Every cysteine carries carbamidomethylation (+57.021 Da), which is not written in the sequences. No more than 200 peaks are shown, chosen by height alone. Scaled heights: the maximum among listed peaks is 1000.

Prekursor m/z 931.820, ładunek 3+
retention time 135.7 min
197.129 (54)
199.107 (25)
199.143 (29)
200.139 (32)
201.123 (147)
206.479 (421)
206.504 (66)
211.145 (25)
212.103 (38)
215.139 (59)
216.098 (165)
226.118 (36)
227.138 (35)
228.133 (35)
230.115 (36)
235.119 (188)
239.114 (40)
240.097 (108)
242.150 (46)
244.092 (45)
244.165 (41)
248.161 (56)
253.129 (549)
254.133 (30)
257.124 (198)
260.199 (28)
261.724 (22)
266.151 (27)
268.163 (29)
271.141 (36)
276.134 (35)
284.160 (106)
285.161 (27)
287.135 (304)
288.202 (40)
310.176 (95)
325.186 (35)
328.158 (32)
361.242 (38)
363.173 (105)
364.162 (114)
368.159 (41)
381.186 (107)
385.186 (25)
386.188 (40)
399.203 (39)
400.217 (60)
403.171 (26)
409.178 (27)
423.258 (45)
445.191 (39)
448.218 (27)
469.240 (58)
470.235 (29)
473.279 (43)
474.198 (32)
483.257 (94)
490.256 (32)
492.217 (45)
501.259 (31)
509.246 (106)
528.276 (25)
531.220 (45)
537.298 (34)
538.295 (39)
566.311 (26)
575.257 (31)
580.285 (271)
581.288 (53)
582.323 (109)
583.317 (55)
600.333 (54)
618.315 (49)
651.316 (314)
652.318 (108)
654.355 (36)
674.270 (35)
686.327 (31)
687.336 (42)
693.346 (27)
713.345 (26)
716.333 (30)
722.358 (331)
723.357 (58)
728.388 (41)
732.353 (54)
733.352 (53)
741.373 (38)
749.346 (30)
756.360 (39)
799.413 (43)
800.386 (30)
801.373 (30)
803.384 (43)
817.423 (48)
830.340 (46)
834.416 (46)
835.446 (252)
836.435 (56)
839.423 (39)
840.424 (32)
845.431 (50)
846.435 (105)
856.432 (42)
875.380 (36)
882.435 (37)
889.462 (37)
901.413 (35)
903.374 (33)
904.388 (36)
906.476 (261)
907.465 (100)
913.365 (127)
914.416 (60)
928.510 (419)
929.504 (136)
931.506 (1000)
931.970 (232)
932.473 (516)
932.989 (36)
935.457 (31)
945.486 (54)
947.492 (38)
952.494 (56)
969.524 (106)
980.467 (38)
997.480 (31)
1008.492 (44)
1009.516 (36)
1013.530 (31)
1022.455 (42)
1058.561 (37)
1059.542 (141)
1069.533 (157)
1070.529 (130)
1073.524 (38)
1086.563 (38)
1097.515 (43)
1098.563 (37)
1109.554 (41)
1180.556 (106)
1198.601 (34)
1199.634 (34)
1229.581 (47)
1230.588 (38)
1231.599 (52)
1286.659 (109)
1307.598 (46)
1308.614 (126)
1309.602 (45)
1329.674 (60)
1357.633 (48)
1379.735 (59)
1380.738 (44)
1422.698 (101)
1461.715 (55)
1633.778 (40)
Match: TNALTVQQLTAAQQQQYALAAAQQPH
Match probability: 99%
Modifications: none | Formula: C120H193N37O40 | Calculated mass: 2792.4206 Da | Share of listed intensity explained: 42% | Source protein: Pumilio homolog 2 (PUM2, Q8TB72) | Residues: 268-293 | Taxon: Homo sapiens | Measured neutral mass: 2792.438 Da | Residues whose order the peaks leave open: T1-N2, Q8-L9, T10-Q16, P25-H26
Peaks accounted for:
197.129 int(LT-H2O)
200.139 int(VQ-CO)
201.123 int(TV)
215.139 int(LT)
216.098 b2
226.118 int(QP)
228.133 int(VQ)
235.119 y2-H2O
242.150 int(QL)
253.129 y2
254.133 y2 M+1
257.124 int(QQ)
271.141 int(AAQ)
287.135 b3
328.158 int(AQQ)
363.173 y3-H2O
364.162 y3-NH3
381.186 y3
400.217 b4
483.257 b5-H2O
492.217 y4-NH3
501.259 b5
509.246 y4
580.285 y5
581.288 y5 M+1
582.323 b6-H2O
583.317 b6-NH3
600.333 b6
651.316 y6
652.318 y6 M+1
722.358 y7
723.357 y7 M+1
728.388 b7
835.446 y8
836.435 y23 3+
839.423 b8-NH3
840.424 b8-NH3 M+1
889.462 y9-NH3
906.476 y9
952.494 b9-NH3
969.524 b9
1069.533 y10
1070.529 y10 M+1
1180.556 y11-NH3
1308.614 y12-NH3

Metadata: Taxon: Homo sapiens. The sample: strain: OVISE; material: cultured cells; genotype: ARID1A mutant with tet-inducible wild-type ARID1A; treatment: vehicle (DMSO); time: 96 h; medium: RPMI 1640 with 10% fetal calf serum. Fragmentation was carried out by HCD.